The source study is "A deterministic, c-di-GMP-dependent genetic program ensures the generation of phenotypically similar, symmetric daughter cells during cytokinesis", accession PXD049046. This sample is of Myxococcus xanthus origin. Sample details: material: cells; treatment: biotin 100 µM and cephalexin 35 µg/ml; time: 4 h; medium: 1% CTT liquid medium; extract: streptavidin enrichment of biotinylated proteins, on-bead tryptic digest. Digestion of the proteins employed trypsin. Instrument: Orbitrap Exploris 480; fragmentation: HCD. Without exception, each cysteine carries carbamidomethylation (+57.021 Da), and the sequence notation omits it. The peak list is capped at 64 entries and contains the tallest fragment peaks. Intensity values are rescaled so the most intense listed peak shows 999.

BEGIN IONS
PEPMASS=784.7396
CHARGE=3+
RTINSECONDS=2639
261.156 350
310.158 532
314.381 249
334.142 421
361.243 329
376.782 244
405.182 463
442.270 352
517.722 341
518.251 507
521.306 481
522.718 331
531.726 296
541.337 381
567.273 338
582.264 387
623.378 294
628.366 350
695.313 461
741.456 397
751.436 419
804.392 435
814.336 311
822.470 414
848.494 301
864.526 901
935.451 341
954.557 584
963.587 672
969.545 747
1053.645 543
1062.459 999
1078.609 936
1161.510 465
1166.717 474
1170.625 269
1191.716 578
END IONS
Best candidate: GPASRDDDTFVLDVIQYVLTK
P(correct): 90%
Elemental formula: C105H166N26O35 | Precursor error: -1.7 ppm | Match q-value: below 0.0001 | Observed mass: 2351.197 Da
Assignments: 361.24 y3 | 522.72 b10-H2O++ | 531.73 b10++ | 623.38 y5 | 695.31 b13++ | 751.44 y6 | 814.34 b8 | 864.53 y7 | 963.59 y8 | 1062.46 b10 | 1078.61 y9 | 1161.51 b11 | 1191.72 y10